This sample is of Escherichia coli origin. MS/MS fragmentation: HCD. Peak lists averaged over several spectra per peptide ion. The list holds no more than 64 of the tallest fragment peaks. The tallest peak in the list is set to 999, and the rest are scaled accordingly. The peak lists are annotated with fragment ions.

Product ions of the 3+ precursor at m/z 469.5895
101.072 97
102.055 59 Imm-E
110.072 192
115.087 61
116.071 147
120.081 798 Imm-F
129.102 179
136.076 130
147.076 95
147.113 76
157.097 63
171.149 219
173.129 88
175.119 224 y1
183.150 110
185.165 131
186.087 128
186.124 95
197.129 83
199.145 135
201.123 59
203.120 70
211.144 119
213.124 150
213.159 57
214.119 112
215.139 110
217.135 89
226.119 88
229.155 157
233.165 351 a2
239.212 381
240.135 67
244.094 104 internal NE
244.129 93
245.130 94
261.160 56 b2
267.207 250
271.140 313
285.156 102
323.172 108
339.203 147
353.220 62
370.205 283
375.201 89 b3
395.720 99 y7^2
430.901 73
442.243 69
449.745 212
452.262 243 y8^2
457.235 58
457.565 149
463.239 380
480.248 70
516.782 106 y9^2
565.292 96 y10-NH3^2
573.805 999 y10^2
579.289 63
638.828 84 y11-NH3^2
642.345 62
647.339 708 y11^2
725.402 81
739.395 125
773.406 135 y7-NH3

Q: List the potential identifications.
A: LFNELGPRFASR
Estimated confidence: 0.99

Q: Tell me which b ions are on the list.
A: b2 and b3.

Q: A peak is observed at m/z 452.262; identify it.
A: At m/z 452.262 the ion is y8^2, which denotes the last 8 residues (LGPRFASR), charge 2+.

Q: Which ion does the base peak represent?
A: The ion observed at m/z 573.805 is y10^2. It represents the last 10 residues (NELGPRFASR), charge 2+.